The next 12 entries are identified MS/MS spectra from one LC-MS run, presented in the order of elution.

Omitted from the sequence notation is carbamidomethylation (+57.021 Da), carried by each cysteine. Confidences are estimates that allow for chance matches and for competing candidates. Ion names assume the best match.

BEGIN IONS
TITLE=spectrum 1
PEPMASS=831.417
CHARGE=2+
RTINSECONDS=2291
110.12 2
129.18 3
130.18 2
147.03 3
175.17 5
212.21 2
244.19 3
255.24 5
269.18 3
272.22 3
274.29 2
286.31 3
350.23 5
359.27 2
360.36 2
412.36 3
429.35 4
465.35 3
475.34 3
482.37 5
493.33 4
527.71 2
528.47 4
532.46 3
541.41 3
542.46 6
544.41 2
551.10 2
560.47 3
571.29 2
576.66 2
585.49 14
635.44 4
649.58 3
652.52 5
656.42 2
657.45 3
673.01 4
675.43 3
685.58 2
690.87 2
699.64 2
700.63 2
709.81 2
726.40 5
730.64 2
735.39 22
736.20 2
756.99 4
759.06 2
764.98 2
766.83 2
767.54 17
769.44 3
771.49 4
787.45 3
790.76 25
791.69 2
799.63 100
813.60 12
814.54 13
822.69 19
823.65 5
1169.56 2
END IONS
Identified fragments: 147.03 y1 +K; 493.33 y4 +QM(ox)A; 286.31 b2 +ER; 528.47 b4 +LE; 656.42 b5 +Q; 769.44 b6 +L; 1169.56 b9 +RED; 585.49 b9^2+; 129.18 y1-H2O; 475.34 y4-H2O; 269.18 b2-NH3; 822.69 p-H2O^2+
Matches:
1) ERLEQLREDQM(ox)AK (strong)
Modifications: oxidation on M11
Bond coverage: 6 of 12

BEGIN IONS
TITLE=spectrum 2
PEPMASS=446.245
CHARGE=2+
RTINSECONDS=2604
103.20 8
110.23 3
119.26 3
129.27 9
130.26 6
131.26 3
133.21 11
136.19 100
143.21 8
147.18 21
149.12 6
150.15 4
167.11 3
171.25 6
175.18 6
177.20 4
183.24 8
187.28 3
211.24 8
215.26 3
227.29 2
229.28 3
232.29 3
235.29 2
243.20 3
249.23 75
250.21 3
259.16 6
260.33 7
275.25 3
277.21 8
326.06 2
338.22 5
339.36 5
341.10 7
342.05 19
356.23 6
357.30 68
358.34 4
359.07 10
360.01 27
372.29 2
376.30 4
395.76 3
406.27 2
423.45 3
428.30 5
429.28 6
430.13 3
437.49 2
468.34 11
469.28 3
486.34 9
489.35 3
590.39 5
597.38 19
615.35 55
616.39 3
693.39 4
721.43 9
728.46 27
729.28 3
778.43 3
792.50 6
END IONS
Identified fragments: 147.18 y1 +K; 260.33 y2 +L; 357.30 y3 +P; 486.34 y4 +E; 615.35 y5 +E; 728.46 y6 +I; 277.21 b2 +YI; 406.27 b3 +E; 243.20 y2-NH3; 339.36 y3-H2O; 468.34 y4-H2O; 597.38 y5-H2O; 259.16 b2-H2O; 249.23 a2; 358.34 y3 isotope; 616.39 y5 isotope; 729.28 y6 isotope
Matches:
1) YIEEPLK (very strong)
Modifications: none
Bond coverage: 6 of 6

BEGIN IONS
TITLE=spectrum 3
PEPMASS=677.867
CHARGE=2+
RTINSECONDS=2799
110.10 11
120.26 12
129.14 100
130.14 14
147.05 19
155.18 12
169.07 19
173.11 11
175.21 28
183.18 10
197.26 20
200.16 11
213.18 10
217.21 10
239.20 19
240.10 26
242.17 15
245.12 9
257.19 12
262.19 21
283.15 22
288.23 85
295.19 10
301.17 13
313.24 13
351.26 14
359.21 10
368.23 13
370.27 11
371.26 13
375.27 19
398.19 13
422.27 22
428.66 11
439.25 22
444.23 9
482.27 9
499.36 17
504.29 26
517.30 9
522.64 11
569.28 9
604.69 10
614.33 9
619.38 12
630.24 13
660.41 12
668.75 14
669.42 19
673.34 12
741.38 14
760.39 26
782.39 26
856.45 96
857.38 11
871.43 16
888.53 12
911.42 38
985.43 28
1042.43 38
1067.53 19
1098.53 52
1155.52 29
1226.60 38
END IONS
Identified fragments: 175.21 y1 +R; 288.23 y2 +L; 630.24 y5 +NLD; 856.45 y7 +PE; 985.43 y8 +E; 1098.53 y9 +L; 1226.60 y10 +Q; 257.19 b2 +KQ; 370.27 b3 +L; 499.36 b4 +E; 1067.53 b9; 741.38 y6-H2O; 239.20 b2-H2O; 240.10 b2-NH3; 482.27 b4-NH3; 668.75 p-H2O^2+; 857.38 y7 isotope
Matches:
1) KQLEPENLDLR (very strong)
Modifications: none
Bond coverage: 7 of 10
Source protein: Uncharacterized protein (SPN3US_0005, G5DE98)

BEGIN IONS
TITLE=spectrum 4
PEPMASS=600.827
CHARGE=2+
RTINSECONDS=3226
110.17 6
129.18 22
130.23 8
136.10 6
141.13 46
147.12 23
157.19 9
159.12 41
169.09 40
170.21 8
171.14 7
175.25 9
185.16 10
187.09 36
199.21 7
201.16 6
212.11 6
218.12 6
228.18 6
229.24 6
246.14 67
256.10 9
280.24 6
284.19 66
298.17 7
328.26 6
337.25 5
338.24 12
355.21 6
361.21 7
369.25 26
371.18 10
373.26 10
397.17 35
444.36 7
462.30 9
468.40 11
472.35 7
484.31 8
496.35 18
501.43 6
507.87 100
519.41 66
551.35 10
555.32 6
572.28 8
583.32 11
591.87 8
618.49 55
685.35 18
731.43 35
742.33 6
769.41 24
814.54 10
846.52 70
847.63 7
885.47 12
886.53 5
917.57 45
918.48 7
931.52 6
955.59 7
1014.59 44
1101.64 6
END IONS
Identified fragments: 147.12 y1 +K; 246.14 y2 +V; 361.21 y3 +D; 462.30 y4 +T; 519.41 y5 +G; 618.49 y6 +V; 731.43 y7 +L; 846.52 y8 +D; 917.57 y9 +A; 1014.59 y10 +P; 507.87 y10^2+; 1101.64 y11 +S; 551.35 y11^2+; 187.09 b2 +VS; 284.19 b3 +P; 355.21 b4 +A; 583.32 b6 +DL; 955.59 b10; 129.18 y1-H2O; 228.18 y2-H2O; 444.36 y4-H2O; 501.43 y5-H2O; 169.09 b2-H2O; 337.25 b4-H2O; 338.24 b4-NH3; 159.12 a2; 256.10 a3; 555.32 a6; 591.87 p-H2O^2+; 847.63 y8 isotope; 918.48 y9 isotope
Matches:
1) VSPADLVGTDVK (very strong)
Modifications: none
Bond coverage: 11 of 11
Source protein: Uncharacterized protein (SPN3US_0263, G5DF06)

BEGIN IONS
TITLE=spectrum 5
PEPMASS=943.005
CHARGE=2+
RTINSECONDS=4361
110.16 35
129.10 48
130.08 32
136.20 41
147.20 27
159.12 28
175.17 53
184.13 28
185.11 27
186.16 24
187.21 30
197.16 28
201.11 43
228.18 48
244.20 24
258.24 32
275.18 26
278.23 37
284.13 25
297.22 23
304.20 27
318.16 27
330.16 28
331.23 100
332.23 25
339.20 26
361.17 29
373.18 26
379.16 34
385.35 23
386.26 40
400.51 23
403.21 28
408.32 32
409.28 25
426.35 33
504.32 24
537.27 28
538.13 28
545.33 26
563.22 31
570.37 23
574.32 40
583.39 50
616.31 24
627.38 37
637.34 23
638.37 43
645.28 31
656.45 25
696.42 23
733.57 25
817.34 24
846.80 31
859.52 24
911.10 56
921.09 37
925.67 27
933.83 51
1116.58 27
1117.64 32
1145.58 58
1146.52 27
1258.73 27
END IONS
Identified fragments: 175.17 y1 +R; 373.18 y3 +VV; 583.39 y5 +PL; 696.42 y6 +L; 859.52 y7 +Y; 1145.58 y10 +TAN; 1258.73 y11 +I; 627.38 b5; 201.11 a2; 933.83 p-H2O^2+; 110.16 Imm-H; 136.20 Imm-Y; 1146.52 y10 isotope
Matches:
1) EVM(ox)NHITANYLPLVVR (strong)
Modifications: oxidation on M3
Bond coverage: 7 of 15

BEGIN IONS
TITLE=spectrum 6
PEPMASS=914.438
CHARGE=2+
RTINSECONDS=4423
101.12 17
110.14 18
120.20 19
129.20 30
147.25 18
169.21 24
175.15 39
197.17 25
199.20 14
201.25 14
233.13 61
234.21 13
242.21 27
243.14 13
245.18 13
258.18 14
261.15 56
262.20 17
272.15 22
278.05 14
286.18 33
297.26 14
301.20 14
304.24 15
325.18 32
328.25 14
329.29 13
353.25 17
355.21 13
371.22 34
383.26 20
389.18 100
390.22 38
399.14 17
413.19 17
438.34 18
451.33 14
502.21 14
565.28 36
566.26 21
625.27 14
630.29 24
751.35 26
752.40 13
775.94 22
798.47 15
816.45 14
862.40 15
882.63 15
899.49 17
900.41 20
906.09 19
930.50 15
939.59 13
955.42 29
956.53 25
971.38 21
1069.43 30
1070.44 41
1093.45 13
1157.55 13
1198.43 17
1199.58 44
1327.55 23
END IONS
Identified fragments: 175.15 y1 +R; 304.24 y2 +E; 451.33 y3 +F; 565.28 y4 +N; 751.35 y6 +SV; 955.42 y8 +GF; 1069.43 y9 +N; 1198.43 y10 +E; 261.15 b2 +M(ox)L; 389.18 b3 +Q; 502.21 b4 +L; 630.29 b5 +Q; 930.50 b8 +ENG; 286.18 y2-H2O; 371.22 b3-H2O; 233.13 a2; 120.20 Imm-F; 390.22 b3 isotope; 752.40 y6 isotope
Matches:
1) M(ox)LQLQENGFSVNFER (very strong)
Modifications: oxidation on M1
Bond coverage: 12 of 14

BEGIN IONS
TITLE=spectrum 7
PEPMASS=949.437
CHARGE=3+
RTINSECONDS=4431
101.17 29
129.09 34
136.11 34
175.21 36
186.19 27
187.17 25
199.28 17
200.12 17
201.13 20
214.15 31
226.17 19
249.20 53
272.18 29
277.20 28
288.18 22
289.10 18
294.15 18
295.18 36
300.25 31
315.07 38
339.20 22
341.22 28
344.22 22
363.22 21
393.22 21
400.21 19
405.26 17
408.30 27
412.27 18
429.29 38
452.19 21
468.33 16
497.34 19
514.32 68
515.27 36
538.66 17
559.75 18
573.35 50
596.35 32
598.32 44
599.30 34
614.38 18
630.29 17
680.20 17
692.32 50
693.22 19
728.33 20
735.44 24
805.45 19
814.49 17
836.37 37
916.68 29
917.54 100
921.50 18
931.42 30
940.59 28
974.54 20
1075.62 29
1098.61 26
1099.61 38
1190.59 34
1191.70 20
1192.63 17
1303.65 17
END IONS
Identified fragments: 363.22 y3 +KES; 573.35 y5 +PL; 974.54 y9; 201.13 b2 +AE; 315.07 b3 +N; 614.38 b6 +ISV; 497.34 b5-H2O; 596.35 b6-H2O; 400.21 a4; 136.11 Imm-Y
Matches:
1) AENISVAQYCQM(ox)ANYLSENAPLKES (strong)
Modifications: oxidation on M12
Bond coverage: 6 of 24

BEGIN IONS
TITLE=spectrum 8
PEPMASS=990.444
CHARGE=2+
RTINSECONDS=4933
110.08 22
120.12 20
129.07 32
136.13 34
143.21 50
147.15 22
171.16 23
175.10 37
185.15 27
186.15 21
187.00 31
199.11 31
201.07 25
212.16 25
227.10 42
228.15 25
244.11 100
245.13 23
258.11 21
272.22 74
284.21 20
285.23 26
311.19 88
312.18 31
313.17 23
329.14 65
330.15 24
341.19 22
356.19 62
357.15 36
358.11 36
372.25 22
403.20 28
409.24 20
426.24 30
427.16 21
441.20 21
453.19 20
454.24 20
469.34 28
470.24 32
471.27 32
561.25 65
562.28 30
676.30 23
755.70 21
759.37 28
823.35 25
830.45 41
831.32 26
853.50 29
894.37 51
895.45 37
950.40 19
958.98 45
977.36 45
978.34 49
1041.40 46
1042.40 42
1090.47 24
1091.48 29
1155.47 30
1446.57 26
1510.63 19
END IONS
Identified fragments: 175.10 y1 +R; 272.22 y2 +P; 403.20 y3 +M; 561.25 y5 +SA; 676.30 y6 +D; 823.35 y7 +M(ox); 894.37 y8 +A; 1041.40 y9 +F; 187.00 b2 +AD; 244.11 b3 +G; 471.27 b5 +IN; 453.19 b5-H2O; 454.24 b5-NH3; 329.14 a4; 120.12 Imm-F; 562.28 y5 isotope; 895.45 y8 isotope
Matches:
1) ADGINPEELFAM(ox)DSAMPR (very strong)
Modifications: oxidation on M12
Bond coverage: 11 of 17

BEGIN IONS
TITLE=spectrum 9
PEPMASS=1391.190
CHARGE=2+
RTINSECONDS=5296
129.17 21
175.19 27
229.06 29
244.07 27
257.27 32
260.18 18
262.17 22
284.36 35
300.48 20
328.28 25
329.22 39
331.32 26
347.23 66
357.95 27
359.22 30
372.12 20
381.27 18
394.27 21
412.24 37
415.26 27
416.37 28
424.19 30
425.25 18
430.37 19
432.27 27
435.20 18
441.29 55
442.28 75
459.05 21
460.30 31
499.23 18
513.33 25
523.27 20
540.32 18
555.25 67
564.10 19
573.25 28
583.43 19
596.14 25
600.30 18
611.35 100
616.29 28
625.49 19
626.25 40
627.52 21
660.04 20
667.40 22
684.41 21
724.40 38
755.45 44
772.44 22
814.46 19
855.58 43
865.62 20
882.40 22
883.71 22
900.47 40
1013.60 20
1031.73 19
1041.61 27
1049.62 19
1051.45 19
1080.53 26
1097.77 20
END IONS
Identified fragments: 284.36 y2 +HK; 412.24 y3 +Q; 540.32 y4 +Q; 611.35 y5 +A; 724.40 y6 +I; 855.58 y7 +M; 1041.61 y8 +W; 347.23 b3 +MNT; 460.30 b4 +I; 573.25 b5 +L; 772.44 b7 +AQ; 900.47 b8 +Q; 1013.60 b9 +I; 129.17 y1-H2O; 394.27 y3-H2O; 523.27 y4-NH3; 229.06 b2-NH3; 329.22 b3-H2O; 442.28 b4-H2O; 555.25 b5-H2O; 755.45 b7-NH3; 882.40 b8-H2O; 432.27 a4
Matches:
1) MNTILAQQIANEGGVEAWMIAQQHK (very strong)
Modifications: none
Bond coverage: 13 of 24

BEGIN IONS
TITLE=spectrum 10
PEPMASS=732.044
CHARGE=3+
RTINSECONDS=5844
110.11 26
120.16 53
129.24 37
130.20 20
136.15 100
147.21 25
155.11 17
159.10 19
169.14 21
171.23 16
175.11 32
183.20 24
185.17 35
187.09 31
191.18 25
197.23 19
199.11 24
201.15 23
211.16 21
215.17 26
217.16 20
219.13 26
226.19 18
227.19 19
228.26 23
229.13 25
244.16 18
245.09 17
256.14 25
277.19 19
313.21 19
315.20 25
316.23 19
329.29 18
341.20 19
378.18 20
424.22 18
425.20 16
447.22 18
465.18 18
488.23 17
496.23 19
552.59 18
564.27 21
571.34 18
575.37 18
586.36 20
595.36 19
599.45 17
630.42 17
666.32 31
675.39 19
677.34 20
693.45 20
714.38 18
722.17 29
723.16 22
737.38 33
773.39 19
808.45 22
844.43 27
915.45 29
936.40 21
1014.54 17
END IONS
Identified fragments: 175.11 y1 +R; 496.23 y4 +YSA; 595.36 y5 +V; 666.32 y6 +A; 737.38 y7 +A; 808.45 y8 +A; 936.40 y10 +GA; 187.09 b2 +DA; 465.18 b4 +YD; 564.27 b5 +V; 677.34 b6 +L; 229.13 y2-NH3; 315.20 y3-H2O; 159.10 a2; 136.15 Imm-Y
Matches:
1) DAYDVLIVGSGPAGAAAAVYSAR (very strong)
Modifications: none
Bond coverage: 11 of 22

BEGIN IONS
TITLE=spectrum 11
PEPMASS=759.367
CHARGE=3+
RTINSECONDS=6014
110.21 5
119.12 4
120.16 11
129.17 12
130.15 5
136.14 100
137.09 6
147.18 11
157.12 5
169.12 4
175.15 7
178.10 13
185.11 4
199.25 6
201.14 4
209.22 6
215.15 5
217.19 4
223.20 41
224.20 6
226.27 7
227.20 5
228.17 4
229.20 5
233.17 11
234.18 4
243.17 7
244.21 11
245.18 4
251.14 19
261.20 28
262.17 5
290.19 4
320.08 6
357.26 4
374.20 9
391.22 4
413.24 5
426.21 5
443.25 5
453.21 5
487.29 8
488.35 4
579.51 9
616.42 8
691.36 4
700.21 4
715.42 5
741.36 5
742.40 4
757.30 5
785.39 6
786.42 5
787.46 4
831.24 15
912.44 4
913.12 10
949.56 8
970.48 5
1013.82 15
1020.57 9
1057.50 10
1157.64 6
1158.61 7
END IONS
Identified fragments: 147.18 y1 +K; 261.20 y2 +N; 374.20 y3 +I; 487.29 y4 +L; 616.42 y5 +E; 715.42 y6 +V; 949.56 y8 +YA; 1020.57 y9 +A; 1157.64 y10 +H; 579.51 y10^2+; 912.44 y15^2+; 1013.82 y17^2+ +SD; 1057.50 y18^2+ +S; 251.14 b2 +YS; 453.21 b4 +SD; 129.17 y1-H2O; 243.17 y2-H2O; 357.26 y3-NH3; 233.17 b2-H2O; 223.20 a2; 244.21 y2-NH3 or y4^2+; 831.24 y14^2+ or b14^2+; 110.21 Imm-H; 120.16 Imm-F; 136.14 Imm-Y
Matches:
1) YSSDYFDQLHAYAVELINK (very strong)
Modifications: none
Bond coverage: 12 of 18

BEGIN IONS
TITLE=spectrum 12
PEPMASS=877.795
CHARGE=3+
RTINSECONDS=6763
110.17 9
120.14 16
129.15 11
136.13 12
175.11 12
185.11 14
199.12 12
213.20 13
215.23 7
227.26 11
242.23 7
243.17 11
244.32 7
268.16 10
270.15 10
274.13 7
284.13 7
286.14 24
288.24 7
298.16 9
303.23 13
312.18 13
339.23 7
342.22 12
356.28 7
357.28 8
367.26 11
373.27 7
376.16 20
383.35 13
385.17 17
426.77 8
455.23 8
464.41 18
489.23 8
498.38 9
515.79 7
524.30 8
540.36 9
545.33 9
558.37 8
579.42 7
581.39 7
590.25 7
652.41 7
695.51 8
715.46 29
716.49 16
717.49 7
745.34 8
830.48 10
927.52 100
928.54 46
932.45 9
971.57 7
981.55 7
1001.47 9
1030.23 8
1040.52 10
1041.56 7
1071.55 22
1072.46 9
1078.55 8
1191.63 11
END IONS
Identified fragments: 175.11 y1 +R; 303.23 y3 +GA; 545.33 y5 +IE; 715.46 y7 +GL; 830.48 y8 +D; 927.52 y9 +P; 464.41 y9^2+; 1040.52 y10 +I; 376.16 b3 +LFD; 489.23 b4 +L; 1078.55 b11; 1191.63 b12 +L; 286.14 y3-NH3; 243.17 b2-H2O; 558.37 b5-H2O; 932.45 b9-H2O; 120.14 Imm-F; 716.49 y7 isotope; 928.54 y9 isotope; 1041.56 y10 isotope
Matches:
1) LFDLSLGGM(ox)GALLESAIPDGLIEGAR (strong)
Modifications: oxidation on M9
Bond coverage: 11 of 25

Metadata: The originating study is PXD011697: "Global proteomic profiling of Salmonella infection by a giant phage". Species: Salmonella phage SPN3US. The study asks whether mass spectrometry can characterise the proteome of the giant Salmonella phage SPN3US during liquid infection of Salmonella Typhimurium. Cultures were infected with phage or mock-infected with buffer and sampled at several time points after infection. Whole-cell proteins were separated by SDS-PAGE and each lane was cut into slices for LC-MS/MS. Sample details: material: cells; medium: M9CA medium with glucose. The proteins were cleaved with trypsin. The spectra were recorded on Orbitrap Fusion Lumos. Fragment tolerance: 0.5 m/z.